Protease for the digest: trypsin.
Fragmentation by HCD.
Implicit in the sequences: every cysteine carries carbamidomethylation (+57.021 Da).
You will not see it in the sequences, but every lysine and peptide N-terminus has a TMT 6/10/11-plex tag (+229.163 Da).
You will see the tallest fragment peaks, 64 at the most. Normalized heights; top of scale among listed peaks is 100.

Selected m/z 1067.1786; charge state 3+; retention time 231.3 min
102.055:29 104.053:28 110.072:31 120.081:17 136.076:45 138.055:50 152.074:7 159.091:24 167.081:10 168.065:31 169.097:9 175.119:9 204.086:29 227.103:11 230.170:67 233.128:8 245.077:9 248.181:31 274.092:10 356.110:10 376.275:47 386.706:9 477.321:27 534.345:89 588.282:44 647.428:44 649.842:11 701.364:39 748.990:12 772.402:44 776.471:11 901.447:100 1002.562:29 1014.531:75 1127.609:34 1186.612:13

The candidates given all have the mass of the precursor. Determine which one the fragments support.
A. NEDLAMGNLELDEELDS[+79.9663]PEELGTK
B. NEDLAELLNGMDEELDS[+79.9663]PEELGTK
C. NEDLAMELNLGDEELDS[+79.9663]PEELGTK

The peptide is NEDLAELLNGMDEELDS[+79.9663]PEELGTK (B). How many b and y ions match? 9 for A, 12 for B and 9 for C.

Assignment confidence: confident
Identified fragments: 901.447 [b6], 534.345 [y3], 1014.531 [b7], 230.170 [whole tag], 376.275 [y1], 772.402 [b5], 588.282 [b3], 647.428 [y4], 701.364 [b4], 1127.609 [b8], 1002.562 [y7], 102.055 [immonium E], 104.053 [immonium M], 477.321 [y2], 1186.612 [y9-H3PO4], 776.471 [y5], 227.103 [int PE], 245.077 [int ED]